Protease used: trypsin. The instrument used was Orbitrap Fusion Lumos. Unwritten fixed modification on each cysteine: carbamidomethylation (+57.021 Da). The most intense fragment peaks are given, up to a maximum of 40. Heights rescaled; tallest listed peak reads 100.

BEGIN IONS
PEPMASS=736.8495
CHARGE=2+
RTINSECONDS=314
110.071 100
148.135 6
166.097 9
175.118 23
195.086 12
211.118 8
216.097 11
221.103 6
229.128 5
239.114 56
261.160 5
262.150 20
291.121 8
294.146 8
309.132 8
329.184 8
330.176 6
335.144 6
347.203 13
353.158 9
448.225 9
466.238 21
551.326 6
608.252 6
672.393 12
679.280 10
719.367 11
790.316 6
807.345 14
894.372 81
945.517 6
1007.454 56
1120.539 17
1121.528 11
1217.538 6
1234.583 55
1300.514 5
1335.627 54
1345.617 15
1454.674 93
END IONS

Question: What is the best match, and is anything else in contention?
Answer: HTNLLSQACGESR
Confidence in the match: 99%

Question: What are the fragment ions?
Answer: imm H at 110.07 | y8 at 894.37 | b2 at 239.11 | y9 at 1007.45 | y11 at 1234.58 | y12 at 1335.63 | y1 at 175.12 | b4 at 466.24 | y2 at 262.15 | y10 at 1120.54 | y7 at 807.35 | internal TN at 216.10 | y6 at 679.28 | b3 at 353.16 | b4-18 at 448.23 | a2 at 211.12 | y7-17 at 790.32 | b2-18 at 221.10 | b3-18 at 335.14

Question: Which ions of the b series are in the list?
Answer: b2, b3 and b4.

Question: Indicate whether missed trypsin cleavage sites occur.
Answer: Missed cleavages: none.

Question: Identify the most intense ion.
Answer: m/z 110.071 is imm H: the immonium ion of histidine.